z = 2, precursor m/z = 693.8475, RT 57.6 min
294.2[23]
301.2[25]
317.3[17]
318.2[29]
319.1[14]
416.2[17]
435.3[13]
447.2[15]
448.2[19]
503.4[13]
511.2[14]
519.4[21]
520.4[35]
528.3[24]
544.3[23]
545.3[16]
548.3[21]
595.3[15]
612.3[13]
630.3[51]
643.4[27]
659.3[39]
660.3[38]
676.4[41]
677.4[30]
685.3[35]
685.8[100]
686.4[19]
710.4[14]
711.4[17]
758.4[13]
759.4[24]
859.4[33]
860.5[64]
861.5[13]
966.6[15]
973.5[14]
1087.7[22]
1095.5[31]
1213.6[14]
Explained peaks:
- 685.8: parent-NH3++
- 659.3: y5
- 685.3: parent-H2O++
- 859.4: y7
- 301.2: b3
- 528.3: b5
- 544.3: y4
- 416.2: y3
- 711.4: b7-NH3
- 511.2: b5-NH3
- 710.4: b7-H2O
- 758.4: y6
- 612.3: b6-NH3
Best candidate: NDANLTVDQLQR
Reliability: almost certain, 99%
Could also be: none
Modified residues: none
Theoretical neutral mass: 1385.6899 Da
Precursor mass error: -6.8 ppm
Matched intensity: 36%
Backbone bonds with an ion: 6 of 11
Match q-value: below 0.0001
Taxon: Prymnesium parvum
Neutral mass: 1385.680 Da

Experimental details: Organism(s): Prymnesium parvum. Sample details: strain: 12B1; material: lyophilized cell pellet; extract: tryptic peptides (urea/SDS lysate). Proteolysis: trypsin. Note that the data were acquired on Orbitrap Fusion with CID fragmentation. Low-resolution MS/MS; allow 0.5 m/z on fragment masses.